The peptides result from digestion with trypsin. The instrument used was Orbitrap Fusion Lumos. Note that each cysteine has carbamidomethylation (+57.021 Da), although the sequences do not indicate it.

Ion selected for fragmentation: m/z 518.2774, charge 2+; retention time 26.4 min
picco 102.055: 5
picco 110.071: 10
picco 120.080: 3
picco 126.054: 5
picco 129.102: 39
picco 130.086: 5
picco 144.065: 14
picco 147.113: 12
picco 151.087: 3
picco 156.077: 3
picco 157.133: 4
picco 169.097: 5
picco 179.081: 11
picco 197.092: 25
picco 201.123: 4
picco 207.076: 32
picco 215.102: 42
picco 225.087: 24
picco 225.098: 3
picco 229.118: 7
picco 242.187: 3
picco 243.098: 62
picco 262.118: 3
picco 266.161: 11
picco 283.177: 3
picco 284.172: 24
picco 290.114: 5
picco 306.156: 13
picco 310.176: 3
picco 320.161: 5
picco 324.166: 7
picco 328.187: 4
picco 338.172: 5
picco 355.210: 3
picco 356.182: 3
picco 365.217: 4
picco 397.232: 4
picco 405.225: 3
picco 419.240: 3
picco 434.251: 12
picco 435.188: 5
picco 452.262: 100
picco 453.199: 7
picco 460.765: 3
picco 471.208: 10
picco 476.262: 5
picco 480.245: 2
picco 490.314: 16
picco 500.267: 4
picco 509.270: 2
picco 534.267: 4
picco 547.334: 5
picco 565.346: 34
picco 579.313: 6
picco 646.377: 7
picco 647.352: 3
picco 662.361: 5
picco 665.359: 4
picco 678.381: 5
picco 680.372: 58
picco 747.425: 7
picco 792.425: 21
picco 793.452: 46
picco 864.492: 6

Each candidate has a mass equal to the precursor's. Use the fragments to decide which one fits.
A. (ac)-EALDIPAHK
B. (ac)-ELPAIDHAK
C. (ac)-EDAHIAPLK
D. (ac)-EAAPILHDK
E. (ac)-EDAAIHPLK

A

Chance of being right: 85%
Assigned peaks: y4 (452.26), b2 (243.10), y6 (680.37), y7 (793.45), a2 (215.10), y1-H2O (129.10), y5 (565.35), b2-H2O (225.09), y2 (284.17), a1 (144.07), int(PAH) (306.16), y4-H2O (434.25), y1 (147.11), y2-H2O (266.16), immonium H (110.07), b4 (471.21), b4-H2O (453.20), int(LD) (229.12), y8 (864.49), b3-H2O (338.17), y1-NH3 (130.09), int(PA) (169.10), y6-H2O (662.36), immonium E (102.06), int(LD-CO) (201.12), a3 (328.19), y7²⁺ (397.23), int(IPAH) (419.24), y3 (355.21), y5²⁺ (283.18), b3 (356.18), precursor-H2O²⁺ (509.27)